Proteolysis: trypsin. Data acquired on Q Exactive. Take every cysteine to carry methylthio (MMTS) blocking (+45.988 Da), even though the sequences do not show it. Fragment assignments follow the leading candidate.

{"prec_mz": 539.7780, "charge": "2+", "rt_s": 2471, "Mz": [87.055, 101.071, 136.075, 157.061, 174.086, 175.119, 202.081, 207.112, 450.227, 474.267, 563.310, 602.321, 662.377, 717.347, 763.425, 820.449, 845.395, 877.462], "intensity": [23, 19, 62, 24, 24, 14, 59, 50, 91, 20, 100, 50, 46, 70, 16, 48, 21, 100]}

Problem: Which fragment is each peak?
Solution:
y1 +R 175.12
y4 +SST 450.23
y5 +L 563.31
y6 +V 662.38
y7 +T 763.43
y8 +G 820.45
y9 +G 877.46
b2 +NS 202.08
a1 87.06
a2 174.09

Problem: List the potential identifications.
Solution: NSGGTVLSSTR
Estimated confidence: near certain
Could also be: none

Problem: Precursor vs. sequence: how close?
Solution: The calculated m/z is 539.7780, so the error is 0.0 ppm.

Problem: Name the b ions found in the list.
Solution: b2.